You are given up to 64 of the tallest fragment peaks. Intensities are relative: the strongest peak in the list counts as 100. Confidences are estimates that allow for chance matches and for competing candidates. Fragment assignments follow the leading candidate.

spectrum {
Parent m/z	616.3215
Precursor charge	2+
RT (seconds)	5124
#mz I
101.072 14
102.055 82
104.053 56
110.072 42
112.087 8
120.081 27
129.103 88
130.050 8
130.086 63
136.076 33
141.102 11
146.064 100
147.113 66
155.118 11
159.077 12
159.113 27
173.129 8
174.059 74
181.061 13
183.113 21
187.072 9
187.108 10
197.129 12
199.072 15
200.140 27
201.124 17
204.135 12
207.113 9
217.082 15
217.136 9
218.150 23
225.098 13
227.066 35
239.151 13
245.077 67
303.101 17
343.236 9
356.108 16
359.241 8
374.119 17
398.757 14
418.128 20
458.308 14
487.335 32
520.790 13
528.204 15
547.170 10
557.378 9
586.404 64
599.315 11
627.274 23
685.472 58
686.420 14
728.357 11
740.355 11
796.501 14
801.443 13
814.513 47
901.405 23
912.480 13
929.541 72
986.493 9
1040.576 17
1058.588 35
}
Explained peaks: immonium E (102.055); immonium M (104.053); immonium R-NH3 (112.087); y1-H2O (129.103); y1-NH3 (130.086); a1 (146.064); y1 (147.113); b1 (174.059); y2-H2O (200.140); y2-NH3 (201.124); int ED-CO (217.082); y2 (218.150); int ED-H2O (227.066); int ED (245.077); b2 (303.101); y6++ (343.236); int EDE-H2O (356.108); int EDE (374.119); y7-H2O++ (398.757); b3 (418.128); y4 (487.335); y9-H2O++ (520.790); b4 (547.170); y5 (586.404); y6 (685.472); y7-H2O (796.501); y7 (814.513); b7 (901.405); y8 (929.541); y9-H2O (1040.576); y9 (1058.588)
Match: (+42.01)-MEDEVVRIAK (0.99)
Formula: C52H90N14O18S | Cleavages seen: 9 of 9 | Species: Mus musculus | Order not shown by the fragments: none

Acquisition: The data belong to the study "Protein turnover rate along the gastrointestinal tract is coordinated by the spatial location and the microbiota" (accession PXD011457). Species: Mus musculus. Sample details: fraction: SAX fraction pH 11. enzyme=trypsin. Spectra were acquired by HCD fragmentation.